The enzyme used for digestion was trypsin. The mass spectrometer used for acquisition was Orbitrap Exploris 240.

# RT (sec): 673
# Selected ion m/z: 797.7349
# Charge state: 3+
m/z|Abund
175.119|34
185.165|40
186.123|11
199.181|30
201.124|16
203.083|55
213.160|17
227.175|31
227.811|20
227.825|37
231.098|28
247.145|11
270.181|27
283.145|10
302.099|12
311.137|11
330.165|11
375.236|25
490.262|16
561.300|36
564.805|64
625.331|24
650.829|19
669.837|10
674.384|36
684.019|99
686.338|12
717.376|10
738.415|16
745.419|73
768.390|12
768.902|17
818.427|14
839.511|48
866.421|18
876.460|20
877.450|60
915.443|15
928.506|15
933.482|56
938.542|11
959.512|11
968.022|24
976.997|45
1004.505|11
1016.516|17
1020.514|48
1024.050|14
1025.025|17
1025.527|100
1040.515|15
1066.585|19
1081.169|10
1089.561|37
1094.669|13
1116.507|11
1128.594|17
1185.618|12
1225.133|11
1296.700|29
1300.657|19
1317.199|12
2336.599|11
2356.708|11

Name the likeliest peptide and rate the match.
LSSGLRINSAADDASGMAIADSLR (near certain)

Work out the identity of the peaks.
y1 (175.119); b2 (201.124); int. ADD (302.099); y3 (375.236); y4 (490.262); y5 (561.300); b13^2 (650.829); y6 (674.384); y7 (745.419); y8 (876.460); y9 (933.482); y10 (1020.514); b12 (1185.618); b13 (1300.657)